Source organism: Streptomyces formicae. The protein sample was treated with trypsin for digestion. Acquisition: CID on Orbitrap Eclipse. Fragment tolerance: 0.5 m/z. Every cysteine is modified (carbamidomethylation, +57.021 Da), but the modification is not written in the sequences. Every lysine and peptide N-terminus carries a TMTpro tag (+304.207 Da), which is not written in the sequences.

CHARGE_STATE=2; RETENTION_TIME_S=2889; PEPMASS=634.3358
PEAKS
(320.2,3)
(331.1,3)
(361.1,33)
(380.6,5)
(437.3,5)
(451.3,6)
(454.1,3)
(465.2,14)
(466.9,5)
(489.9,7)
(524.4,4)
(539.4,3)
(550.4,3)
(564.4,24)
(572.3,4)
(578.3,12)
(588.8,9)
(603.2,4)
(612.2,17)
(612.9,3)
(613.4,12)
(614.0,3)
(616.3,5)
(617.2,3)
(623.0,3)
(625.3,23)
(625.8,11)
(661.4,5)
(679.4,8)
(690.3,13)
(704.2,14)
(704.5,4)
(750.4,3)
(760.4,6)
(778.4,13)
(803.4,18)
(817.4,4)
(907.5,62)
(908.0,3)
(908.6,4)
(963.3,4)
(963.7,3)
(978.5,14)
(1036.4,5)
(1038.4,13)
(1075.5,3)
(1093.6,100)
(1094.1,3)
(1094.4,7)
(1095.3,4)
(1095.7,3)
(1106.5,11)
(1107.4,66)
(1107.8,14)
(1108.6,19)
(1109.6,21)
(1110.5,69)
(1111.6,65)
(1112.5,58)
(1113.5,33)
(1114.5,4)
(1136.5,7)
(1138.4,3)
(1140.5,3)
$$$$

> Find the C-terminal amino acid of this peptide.
R (arginine).

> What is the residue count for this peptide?
The peptide is 8 residues long.

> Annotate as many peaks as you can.
y3: 361.1
y6: 690.3
y7: 803.4
b1: 465.2
b2: 578.3
b3: 679.4
b4: 778.4
b5: 907.5
b6: 978.5
b7: 1093.6
y5-NH3: 572.3
b3-H2O: 661.4
b4-H2O: 760.4
b7-H2O: 1075.5
a1: 437.3
a2: 550.4
a4: 750.4
parent-H2O^2: 625.3

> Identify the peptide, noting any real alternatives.
CITVEADR [almost certain]

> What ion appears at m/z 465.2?
m/z 465.2 is due to b1, that is, the first residue (C), charge 1+.

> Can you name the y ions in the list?
y3, y6 and y7.